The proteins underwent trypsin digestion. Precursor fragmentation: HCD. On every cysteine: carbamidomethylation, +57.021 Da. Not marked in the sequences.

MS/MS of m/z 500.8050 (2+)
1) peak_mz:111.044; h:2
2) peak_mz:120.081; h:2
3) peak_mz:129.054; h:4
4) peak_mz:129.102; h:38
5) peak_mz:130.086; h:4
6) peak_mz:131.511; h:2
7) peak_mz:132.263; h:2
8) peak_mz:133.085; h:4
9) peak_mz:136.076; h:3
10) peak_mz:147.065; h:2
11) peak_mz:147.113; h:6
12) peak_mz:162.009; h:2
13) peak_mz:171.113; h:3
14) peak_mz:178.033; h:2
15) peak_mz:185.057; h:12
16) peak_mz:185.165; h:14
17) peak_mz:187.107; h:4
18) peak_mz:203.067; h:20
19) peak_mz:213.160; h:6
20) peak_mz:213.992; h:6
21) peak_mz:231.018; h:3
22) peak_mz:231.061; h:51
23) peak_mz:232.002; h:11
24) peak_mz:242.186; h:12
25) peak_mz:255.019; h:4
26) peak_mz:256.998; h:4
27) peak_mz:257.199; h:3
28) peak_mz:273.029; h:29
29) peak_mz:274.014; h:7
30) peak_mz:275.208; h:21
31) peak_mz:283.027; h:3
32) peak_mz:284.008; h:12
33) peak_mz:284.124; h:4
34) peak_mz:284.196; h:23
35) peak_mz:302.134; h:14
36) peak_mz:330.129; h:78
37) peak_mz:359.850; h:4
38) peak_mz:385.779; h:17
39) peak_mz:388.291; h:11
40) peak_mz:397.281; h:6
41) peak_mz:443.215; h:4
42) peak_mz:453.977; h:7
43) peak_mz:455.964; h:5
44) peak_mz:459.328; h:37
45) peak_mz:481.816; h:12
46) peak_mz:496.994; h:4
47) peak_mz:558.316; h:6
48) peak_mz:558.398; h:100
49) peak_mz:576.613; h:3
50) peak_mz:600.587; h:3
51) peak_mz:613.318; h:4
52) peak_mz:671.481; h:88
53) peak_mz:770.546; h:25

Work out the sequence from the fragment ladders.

The precursor ion at m/z 500.8050 carries charge 2+, so its neutral mass is 999.595 Da.

y-ion ladder, read starting at the C-terminus, from H2O plus a proton (19.018):
y1 147.113: +128.095 = K
y2 275.208: +128.095 = K
y3 388.291: +113.083 = L/I
y4 459.328: +71.037 = A
y5 558.398: +99.070 = V
y6 671.481: +113.083 = L/I
y7 770.546: +99.065 = V
From the last y ion to the whole peptide (MH+): 230.06 = tentatively D + D

b series from the N-terminal end, starting value H+ (1.007):
b2 231.061: +230.054 = tentatively D + D
b3 330.129: +99.068 = V
b4 443.215: +113.086 = L/I
b6 613.318: +170.103 = a gap that may be A + V, or G + L/I (this step gives no order)
Whole peptide (MH+, less water) minus the last b ion: 369.27 = an unassigned stretch

Sequence with mass gaps: [gap 230.054]VLVALKK. Mass does not tell L from I, so L stands for either.

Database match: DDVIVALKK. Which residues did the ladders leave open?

230.054: DD, 230.054 by calculation
Peptide mass: 999.596 Da (calculated).

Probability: 99%
Peaks accounted for: 147.11: y(1), 275.21: y(2), 388.29: y(3), 459.33: y(4), 558.40: y(5), 671.48: y(6), 770.55: y(7), 385.78: y(7)²⁺, 231.06: b(2), 330.13: b(3), 443.22: b(4), 613.32: b(6), 129.10: y(1)-H2O, 130.09: y(1)-NH3, 257.20: y(2)-H2O, 203.07: a(2), 302.13: a(3), 171.11: internal VA, 185.17: internal VI-CO, 213.16: internal VI, 242.19: internal LK, 284.20: internal IVA, 397.28: internal IVAL